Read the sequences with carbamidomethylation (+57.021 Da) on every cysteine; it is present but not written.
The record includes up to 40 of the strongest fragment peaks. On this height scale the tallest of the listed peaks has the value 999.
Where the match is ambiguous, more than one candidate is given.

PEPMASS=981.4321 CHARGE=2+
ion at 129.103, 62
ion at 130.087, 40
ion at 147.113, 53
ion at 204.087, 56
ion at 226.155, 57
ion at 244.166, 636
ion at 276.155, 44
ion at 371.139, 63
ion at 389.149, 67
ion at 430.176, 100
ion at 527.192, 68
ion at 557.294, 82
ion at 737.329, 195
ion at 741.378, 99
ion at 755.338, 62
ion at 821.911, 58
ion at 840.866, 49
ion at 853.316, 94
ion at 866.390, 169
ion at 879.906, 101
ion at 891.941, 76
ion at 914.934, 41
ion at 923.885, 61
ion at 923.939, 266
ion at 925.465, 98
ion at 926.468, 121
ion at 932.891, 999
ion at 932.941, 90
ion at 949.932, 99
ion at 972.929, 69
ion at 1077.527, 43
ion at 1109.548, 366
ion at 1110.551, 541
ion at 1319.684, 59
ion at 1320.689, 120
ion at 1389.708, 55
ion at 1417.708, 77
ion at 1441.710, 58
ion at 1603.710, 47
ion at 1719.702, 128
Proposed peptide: M(ox)GPSSS(ph)PIPSPSPSPTDPK
P(correct): 0.75
Close rivals: M(ox)GPSS(ph)SPIPSPSPSPTDPK, 0.10
Localization is not certain.
Organism: Homo sapiens | Precursor neutral mass: 1960.850 Da
Peak annotations for the leading candidate: 129.103 y1-18, 130.087 y1-17, 147.113 y1, 226.155 y2-18, 244.166 y2, 371.139 b4-18, 389.149 b4, 557.294 y5, 741.378 y7, 755.338 b8-98, 853.316 b8, 925.465 y9, 1109.548 y11, 1319.684 y13

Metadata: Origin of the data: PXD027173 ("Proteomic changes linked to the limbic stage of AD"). Sample source (organism): Homo sapiens. Sample details: material: brain tissue, entorhinal cortex; clinical group: Alzheimer's disease (Braak stage III-IV); extract: Fe(III)-IMAC phosphopeptide enrichment. The protein sample was treated with trypsin for digestion. Fragmentation by HCD; spectra measured on Q Exactive HF.